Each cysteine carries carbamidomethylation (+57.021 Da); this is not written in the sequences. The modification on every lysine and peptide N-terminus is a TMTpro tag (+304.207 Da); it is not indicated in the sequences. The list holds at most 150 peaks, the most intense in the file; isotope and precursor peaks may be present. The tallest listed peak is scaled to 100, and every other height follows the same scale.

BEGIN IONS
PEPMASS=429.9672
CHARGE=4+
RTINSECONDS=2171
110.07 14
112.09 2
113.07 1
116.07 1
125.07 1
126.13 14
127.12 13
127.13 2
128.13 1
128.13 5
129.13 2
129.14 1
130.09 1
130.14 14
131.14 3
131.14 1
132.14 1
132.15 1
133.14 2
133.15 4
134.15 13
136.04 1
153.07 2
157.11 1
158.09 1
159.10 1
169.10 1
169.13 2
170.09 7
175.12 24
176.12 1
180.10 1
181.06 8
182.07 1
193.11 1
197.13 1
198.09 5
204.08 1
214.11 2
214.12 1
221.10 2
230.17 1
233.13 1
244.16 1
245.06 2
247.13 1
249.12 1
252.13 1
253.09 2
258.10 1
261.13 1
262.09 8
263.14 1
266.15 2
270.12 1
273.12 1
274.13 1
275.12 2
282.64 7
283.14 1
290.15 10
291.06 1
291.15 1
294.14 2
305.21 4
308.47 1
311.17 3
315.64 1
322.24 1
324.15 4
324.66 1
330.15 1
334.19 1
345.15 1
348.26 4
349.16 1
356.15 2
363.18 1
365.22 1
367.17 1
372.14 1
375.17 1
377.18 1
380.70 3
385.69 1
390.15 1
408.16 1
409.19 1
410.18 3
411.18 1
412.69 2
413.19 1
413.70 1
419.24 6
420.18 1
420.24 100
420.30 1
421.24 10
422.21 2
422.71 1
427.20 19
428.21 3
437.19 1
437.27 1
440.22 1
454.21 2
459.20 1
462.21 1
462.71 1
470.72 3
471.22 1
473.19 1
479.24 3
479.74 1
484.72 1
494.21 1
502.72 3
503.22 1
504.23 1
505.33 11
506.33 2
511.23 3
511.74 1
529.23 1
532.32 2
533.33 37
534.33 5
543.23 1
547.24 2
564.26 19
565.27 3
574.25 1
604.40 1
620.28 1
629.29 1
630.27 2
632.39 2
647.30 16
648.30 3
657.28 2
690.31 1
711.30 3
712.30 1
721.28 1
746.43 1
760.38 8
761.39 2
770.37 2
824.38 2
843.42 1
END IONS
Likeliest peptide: DIVNM(ox)LM(ox)HHDR
Certainty: firm, 99%
Alternatives: none
Formula: C65[13C]7H118N20[15N]2O22S2
Theoretical neutral mass: 1715.8408 Da
Explained intensity: 78%
Bond coverage: 10 of 10
Measured neutral mass: 1715.840 Da
Peak identities:
- 110.07: imm H
- 112.09: imm R-NH3
- 126.13: reporter ion
- 127.12: reporter ion
- 127.13: reporter ion
- 128.13: reporter ion
- 128.13: reporter ion
- 129.13: reporter ion
- 129.14: reporter ion
- 130.14: reporter ion
- 131.14: reporter ion
- 131.14: reporter ion
- 132.14: reporter ion
- 132.15: reporter ion
- 133.14: reporter ion
- 133.15: reporter ion
- 134.15: reporter ion
- 157.11: y1-H2O
- 158.09: y1-NH3
- 175.12: y1
- 176.12: y1 13C
- 214.11: y3++
- 214.12: int. VN
- 233.13: int. M(ox)L-CO
- 247.13: int. HH-CO
- 253.09: int. HD
- 261.13: int. M(ox)L
- 262.09: int. NM(ox)
- 273.12: y2-NH3
- 275.12: int. HH
- 282.64: y4++
- 283.14: y4++ 13C
- 290.15: y2
- 291.15: y2 13C
- 305.21: cleaved tag
- 324.15: y5-CH4SO++
- 324.66: y5-CH4SO++ 13C
- 356.15: y5++
- 375.17: int. NM(ox)L
- 380.70: y6-CH4SO++
- 390.15: int. HHD
- 408.16: int. M(ox)LM(ox)
- 409.19: y3-H2O
- 410.18: y3-NH3
- 411.18: y3-NH3 13C
- 412.69: y6++
- 413.19: y6++ 13C
- 420.24: b1
- 421.24: b1 13C
- 427.20: y3
- 428.21: y3 13C
- 505.33: a2
- 506.33: a2 13C
- 511.23: y8-CH4SO++
- 511.74: y8-CH4SO++ 13C
- 533.33: b2
- 534.33: b2 13C
- 543.23: y8++
- 547.24: y4-NH3
- 564.26: y4
- 565.27: y4 13C
- 604.40: a3
- 632.39: b3
- 647.30: y5-CH4SO
- 648.30: y5-CH4SO 13C
- 711.30: y5
- 712.30: y5 13C
- 746.43: b4
- 760.38: y6-CH4SO
- 761.39: y6-CH4SO 13C
- 824.38: y6

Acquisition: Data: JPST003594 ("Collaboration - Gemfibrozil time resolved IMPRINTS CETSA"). Origin (species): Homo sapiens. Sample details: strain: PC3; fraction: 12. enzyme=trypsin. Fragmentation: HCD; instrument: Q Exactive.